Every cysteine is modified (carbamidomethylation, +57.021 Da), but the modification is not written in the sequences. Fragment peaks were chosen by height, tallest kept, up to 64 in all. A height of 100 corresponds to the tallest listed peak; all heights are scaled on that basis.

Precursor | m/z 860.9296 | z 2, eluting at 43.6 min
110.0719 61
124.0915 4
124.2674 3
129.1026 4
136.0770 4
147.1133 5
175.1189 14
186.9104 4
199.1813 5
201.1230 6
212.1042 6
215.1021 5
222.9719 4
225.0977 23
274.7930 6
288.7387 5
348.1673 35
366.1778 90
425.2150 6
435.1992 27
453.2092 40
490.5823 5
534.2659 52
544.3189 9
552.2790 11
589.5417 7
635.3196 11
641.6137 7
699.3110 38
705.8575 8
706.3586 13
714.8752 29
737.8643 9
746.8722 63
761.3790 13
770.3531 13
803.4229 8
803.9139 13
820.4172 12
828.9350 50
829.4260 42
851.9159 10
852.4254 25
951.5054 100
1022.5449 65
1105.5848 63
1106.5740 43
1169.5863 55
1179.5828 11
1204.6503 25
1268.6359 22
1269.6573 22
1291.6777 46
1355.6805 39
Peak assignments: 110.07 H immonium; 136.08 Y immonium; 175.12 y1; 201.12 a2; 225.10 internal-HS; 348.17 b3-H2O; 366.18 b3; 425.22 a4; 435.20 b4-H2O; 453.21 b4; 534.27 b5-H2O; 544.32 y4; 552.28 b5; 635.32 b6-CH4SO; 699.31 b6; 714.88 y12-CH4SO^2; 737.86 y12-H2O^2; 746.87 y12^2; 770.35 b7; 803.42 y13^2; 828.94 precursor-CH4SO^2; 851.92 precursor-H2O^2; 852.43 precursor-NH3^2; 951.51 y7; 1022.54 y8; 1105.58 y9-CH4SO; 1169.59 y9; 1204.65 y10-CH4SO; 1268.64 y10; 1291.68 y11-CH4SO; 1355.68 y11
Call: DLHSVM[Oxidation]APYFLQQR - very high
Mods: oxidation on M6
Chemical formula: C77H117N21O22S
Monoisotopic mass: 1719.8403 Da
Error: +2.5 ppm
Bond coverage: 9 of 13
Measured neutral mass: 1719.845 Da
Order not shown by the fragments: P8-F10, L11-Q13

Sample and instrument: Species: Homo sapiens. Proteolytic enzyme: trypsin. Fragmentation method: HCD.